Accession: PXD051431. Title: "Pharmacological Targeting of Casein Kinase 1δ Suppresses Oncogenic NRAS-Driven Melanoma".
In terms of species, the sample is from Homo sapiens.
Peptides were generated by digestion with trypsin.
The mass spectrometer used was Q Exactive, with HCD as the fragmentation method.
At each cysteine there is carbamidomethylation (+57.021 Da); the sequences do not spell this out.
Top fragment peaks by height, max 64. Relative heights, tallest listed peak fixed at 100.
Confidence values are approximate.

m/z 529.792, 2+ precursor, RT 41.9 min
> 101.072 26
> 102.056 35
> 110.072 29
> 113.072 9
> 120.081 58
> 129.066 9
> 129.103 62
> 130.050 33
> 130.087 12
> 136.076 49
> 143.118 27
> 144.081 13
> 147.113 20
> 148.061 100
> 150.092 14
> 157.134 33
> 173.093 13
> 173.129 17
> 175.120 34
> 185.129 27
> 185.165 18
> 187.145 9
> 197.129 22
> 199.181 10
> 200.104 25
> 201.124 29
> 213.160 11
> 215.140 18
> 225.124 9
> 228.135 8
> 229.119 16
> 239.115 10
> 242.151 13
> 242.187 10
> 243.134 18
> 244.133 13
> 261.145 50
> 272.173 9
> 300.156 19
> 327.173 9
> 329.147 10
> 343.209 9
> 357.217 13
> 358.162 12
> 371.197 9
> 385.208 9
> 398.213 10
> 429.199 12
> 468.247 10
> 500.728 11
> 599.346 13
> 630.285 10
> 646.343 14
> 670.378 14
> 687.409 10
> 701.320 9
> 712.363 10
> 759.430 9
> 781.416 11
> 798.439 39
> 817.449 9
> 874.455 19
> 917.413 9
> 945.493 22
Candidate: IADILQEEK (high, 85%)
Molecular formula: C46H79N11O17
Monoisotopic mass: 1057.5655 Da
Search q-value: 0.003
From protein: Ubiquitin carboxyl-terminal hydrolase 46 (USP46, P62068)
Species: Homo sapiens
Observed mass: 1057.569 Da
Cleavage: one end was not made by the enzyme
Fragment ions:
> 101.072 26 [Imm-Q]
> 102.056 35 [Imm-E]
> 110.072 29 [?]
> 113.072 9 [?]
> 120.081 58 [?]
> 129.066 9 [?]
> 129.103 62 [y1-H2O]
> 130.050 33 [?]
> 130.087 12 [y1-NH3]
> 136.076 49 [?]
> 143.118 27 [?]
> 144.081 13 [?]
> 147.113 20 [y1]
> 148.061 100 [?]
> 150.092 14 [?]
> 157.134 33 [a2]
> 173.093 13 [?]
> 173.129 17 [?]
> 175.120 34 [?]
> 185.129 27 [b2]
> 185.165 18 [?]
> 187.145 9 [?]
> 197.129 22 [?]
> 199.181 10 [?]
> 200.104 25 [?]
> 201.124 29 [?]
> 213.160 11 [?]
> 215.140 18 [?]
> 225.124 9 [?]
> 228.135 8 [?]
> 229.119 16 [?]
> 239.115 10 [?]
> 242.151 13 [?]
> 242.187 10 [?]
> 243.134 18 [?]
> 244.133 13 [?]
> 261.145 50 [?]
> 272.173 9 [?]
> 300.156 19 [b3]
> 327.173 9 [?]
> 329.147 10 [?]
> 343.209 9 [?]
> 357.217 13 [?]
> 358.162 12 [?]
> 371.197 9 [?]
> 385.208 9 [?]
> 398.213 10 [?]
> 429.199 12 [?]
> 468.247 10 [?]
> 500.728 11 [?]
> 599.346 13 [?]
> 630.285 10 [?]
> 646.343 14 [y5]
> 670.378 14 [?]
> 687.409 10 [?]
> 701.320 9 [?]
> 712.363 10 [?]
> 759.430 9 [y6]
> 781.416 11 [?]
> 798.439 39 [?]
> 817.449 9 [?]
> 874.455 19 [y7]
> 917.413 9 [?]
> 945.493 22 [y8]